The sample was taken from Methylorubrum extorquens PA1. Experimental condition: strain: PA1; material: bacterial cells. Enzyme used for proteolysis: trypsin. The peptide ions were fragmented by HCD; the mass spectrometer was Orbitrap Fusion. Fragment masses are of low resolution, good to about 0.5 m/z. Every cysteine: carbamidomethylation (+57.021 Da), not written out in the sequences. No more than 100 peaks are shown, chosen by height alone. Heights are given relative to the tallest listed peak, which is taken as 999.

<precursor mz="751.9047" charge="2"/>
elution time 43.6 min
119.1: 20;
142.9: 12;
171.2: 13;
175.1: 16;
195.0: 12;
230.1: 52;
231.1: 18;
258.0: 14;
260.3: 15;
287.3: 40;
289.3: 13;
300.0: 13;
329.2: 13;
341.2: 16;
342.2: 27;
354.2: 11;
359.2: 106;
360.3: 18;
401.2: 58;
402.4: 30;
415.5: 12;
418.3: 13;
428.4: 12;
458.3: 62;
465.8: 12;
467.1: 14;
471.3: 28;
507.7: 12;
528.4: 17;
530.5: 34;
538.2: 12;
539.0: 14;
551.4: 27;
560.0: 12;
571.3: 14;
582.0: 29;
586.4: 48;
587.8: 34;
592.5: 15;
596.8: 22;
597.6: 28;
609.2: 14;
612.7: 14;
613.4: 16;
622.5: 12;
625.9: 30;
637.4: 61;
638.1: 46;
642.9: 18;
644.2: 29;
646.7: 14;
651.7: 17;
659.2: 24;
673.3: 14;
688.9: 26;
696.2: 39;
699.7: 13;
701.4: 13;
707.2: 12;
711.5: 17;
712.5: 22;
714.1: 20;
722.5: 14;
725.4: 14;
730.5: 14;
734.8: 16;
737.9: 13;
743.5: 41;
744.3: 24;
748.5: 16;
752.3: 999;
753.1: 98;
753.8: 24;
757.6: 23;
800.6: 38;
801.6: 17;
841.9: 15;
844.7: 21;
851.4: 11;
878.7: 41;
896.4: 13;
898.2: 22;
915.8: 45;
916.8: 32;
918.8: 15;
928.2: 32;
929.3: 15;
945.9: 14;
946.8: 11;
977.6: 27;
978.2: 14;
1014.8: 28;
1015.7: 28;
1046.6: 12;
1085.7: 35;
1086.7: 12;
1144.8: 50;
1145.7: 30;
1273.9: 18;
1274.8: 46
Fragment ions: 175.1: y1, 359.2: y3, 458.3: y4, 586.4: y5, 800.6: y7, 915.8: y8, 1014.8: y9, 1085.7: y10, 1273.9: y12, 637.4: y12++, 701.4: y13++, 230.1: b2, 287.3: b3, 418.3: b4, 1144.8: b11, 341.2: y3-H2O, 342.2: y3-NH3, 471.3: b5-H2O, 571.3: b6-NH3, 360.3: y3 M+1, 801.6: y7 M+1, 916.8: y8 M+1, 1086.7: y10 M+1, 1145.7: b11 M+1
Top candidate: TQGMAVDTIKVPSR (prob. 99%)
PTMs: none
Mass error: +1.7 ppm
Explained intensity: 24%
Cleavages seen: 11 of 13
Observed mass: 1501.795 Da
Order not shown by the fragments: T8-I9, P12-S13